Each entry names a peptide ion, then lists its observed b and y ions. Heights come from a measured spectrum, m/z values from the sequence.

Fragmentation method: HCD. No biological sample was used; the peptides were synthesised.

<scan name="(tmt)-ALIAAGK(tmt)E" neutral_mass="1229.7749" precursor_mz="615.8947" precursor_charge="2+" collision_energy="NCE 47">
<mz>301.21 414.29 505.32 527.38 562.34 598.41 633.38 669.45 704.41 726.47 817.50 930.58</mz>
<intensity>100 87 7 44 17 26 16 8 21 4 9 3</intensity>
<ann>"b1" "b2" "y2" "b3" "y3" "b4" "y4" "b5" "y5" "b6" "y6" "y7"</ann>
</scan>

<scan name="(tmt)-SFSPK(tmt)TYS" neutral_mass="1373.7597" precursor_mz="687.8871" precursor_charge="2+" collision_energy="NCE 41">
<mz>317.20 464.27 503.31 551.30 553.83 635.37 727.42 824.47 911.50 1058.57</mz>
<intensity>55 58 18 84 24 17 12 100 28 20</intensity>
<ann>"b1" "b2" "b5++" "b3" "b6++" "b7++" "y4" "y5" "y6" "y7"</ann>
</scan>

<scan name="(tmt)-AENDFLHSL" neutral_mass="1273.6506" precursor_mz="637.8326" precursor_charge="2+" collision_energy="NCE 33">
<mz>110.07 219.13 301.21 356.19 430.25 469.28 528.77 544.29 572.29 616.35 659.32 806.39 919.47</mz>
<intensity>100 5 3 35 3 2 30 2 21 2 34 32 52</intensity>
<ann>"imm H" "y2" "b1" "y3" "b2" "y4" "b7++" "b3" "b8++" "y5" "b4" "b5" "b6"</ann>
</scan>

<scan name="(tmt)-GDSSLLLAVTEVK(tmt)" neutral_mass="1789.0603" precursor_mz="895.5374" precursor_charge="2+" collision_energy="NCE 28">
<mz>287.19 376.28 402.22 475.34 489.25 576.28 604.39 689.37 705.43 802.45 804.50 875.54 915.53 986.57 988.62 1085.64 1101.71 1186.69 1214.79 1301.82 1315.73 1388.86 1414.80</mz>
<intensity>5 91 78 70 15 21 31 54 86 97 68 98 100 68 61 56 38 19 10 9 28 34 25</intensity>
<ann>"b1" "y1" "b2" "y2" "b3" "b4" "y3" "b5" "y4" "b6" "y5" "y6" "b7" "b8" "y7" "b9" "y8" "b10" "y9" "y10" "b11" "y11" "b12"</ann>
</scan>

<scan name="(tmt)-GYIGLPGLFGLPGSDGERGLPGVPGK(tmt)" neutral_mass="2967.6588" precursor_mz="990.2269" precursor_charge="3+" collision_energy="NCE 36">
<mz>287.19 376.28 450.26 530.35 555.35 563.34 620.36 629.42 648.39 733.44 783.49 826.45 882.99 887.52 911.50 953.60 985.04 1000.60 1008.54 1041.58 1070.09 1093.59 1118.62 1147.67 1170.63 1175.16 1203.67 1204.69 1220.17 1260.21 1295.76 1317.78 1651.90 1673.91 1822.00</mz>
<intensity>13 10 43 90 13 30 77 3 100 97 37 43 3 13 13 7 13 13 3 3 7 7 87 7 7 7 17 17 10 7 10 17 20 7 3</intensity>
<ann>"b1" "y1" "b2" "y3" "y9++" "b3" "b4" "y4" "y11++" "b5" "y6" "y15++" "y16++" "b7" "y17++" "y8" "y18++" "b8" "b18++" "y19++" "y20++" "b20++" "y21++" "b9" "b22++" "y22++" "y23++" "b10" "b23++" "y24++" "y11" "b11" "y15" "b15" "y17"</ann>
</scan>

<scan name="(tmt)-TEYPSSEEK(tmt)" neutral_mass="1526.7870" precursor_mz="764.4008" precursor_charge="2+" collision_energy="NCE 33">
<mz>331.22 376.28 453.24 460.26 505.32 534.77 623.32 634.36 720.38 721.39 807.41 808.42 894.44 905.48 1023.48 1068.54 1152.53 1197.58</mz>
<intensity>24 36 5 85 25 2 75 7 9 13 7 11 3 100 16 36 15 13</intensity>
<ann>"b1" "y1" "y6++" "b2" "y2" "y7++" "b3" "y3" "b4" "y4" "b5" "y5" "b6" "y6" "b7" "y7" "b8" "y8"</ann>
</scan>

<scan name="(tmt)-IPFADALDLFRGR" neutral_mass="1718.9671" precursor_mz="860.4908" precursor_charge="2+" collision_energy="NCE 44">
<mz>175.12 232.14 343.25 388.24 440.31 535.31 587.38 640.84 648.39 658.41 689.37 763.42 773.44 844.48 947.54 1072.59 1185.67 1280.67 1377.73</mz>
<intensity>15 16 100 3 4 2 4 2 24 4 7 3 16 4 9 5 1 1 4</intensity>
<ann>"y1" "y2" "b1" "y3" "b2" "y4" "b3" "y11++" "y5" "b4" "y12++" "y6" "b5" "b6" "y8" "b8" "b9" "y11" "y12"</ann>
</scan>

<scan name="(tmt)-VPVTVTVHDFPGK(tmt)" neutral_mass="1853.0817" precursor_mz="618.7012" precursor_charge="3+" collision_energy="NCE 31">
<mz>265.68 329.24 376.28 433.30 465.26 514.79 525.36 530.35 531.83 565.31 589.34 626.41 662.88 665.37 677.42 711.40 725.48 763.43 792.45 826.52 925.59 929.50 1028.57</mz>
<intensity>3 25 22 9 32 4 6 100 17 2 89 11 26 2 43 2 11 10 30 19 16 11 1</intensity>
<ann>"y3++" "b1" "y1" "y2" "y6++" "y7++" "b3" "y3" "b8++" "y8++" "b9++" "b4" "b10++" "y10++" "y4" "b11++" "b5" "y12++" "y5" "b6" "b7" "y6" "y7"</ann>
</scan>

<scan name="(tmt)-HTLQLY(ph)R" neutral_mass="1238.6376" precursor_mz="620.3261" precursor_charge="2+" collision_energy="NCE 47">
<mz>175.12 355.21 367.23 418.15 468.28 531.23 581.36 709.42 772.38 873.42</mz>
<intensity>100 11 44 17 41 11 30 25 10 15</intensity>
<ann>"y1" "b4++" "b1" "y2" "b2" "y3" "b3" "b4" "y5" "y6"</ann>
</scan>

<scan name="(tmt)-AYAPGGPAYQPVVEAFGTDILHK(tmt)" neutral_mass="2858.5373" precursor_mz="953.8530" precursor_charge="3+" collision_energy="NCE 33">
<mz>257.17 376.28 464.27 513.33 535.31 580.34 626.42 689.38 739.50 746.40 827.97 854.53 914.49 1012.60 1077.56 1159.67 1205.62 1230.70 1359.75 1654.94</mz>
<intensity>8 68 31 74 77 8 36 9 15 99 13 12 100 34 43 35 91 15 12 13</intensity>
<ann>"y2++" "y1" "b2" "y2" "b3" "y8++" "y3" "b5" "y4" "b6" "y13++" "y5" "b8" "y7" "b9" "y8" "b10" "y9" "y10" "y13"</ann>
</scan>

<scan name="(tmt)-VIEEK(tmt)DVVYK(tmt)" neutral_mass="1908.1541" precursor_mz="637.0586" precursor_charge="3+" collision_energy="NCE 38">
<mz>329.24 376.28 442.32 539.34 571.37 586.85 605.38 636.38 638.41 669.91 685.92 700.41 734.43 737.48 852.50</mz>
<intensity>10 32 8 26 10 42 9 17 100 4 10 10 7 16 6</intensity>
<ann>"b1" "y1" "b2" "y2" "b3" "b6++" "y6++" "b7++" "y3" "y7++" "b8++" "b4" "y8++" "y4" "y5"</ann>
</scan>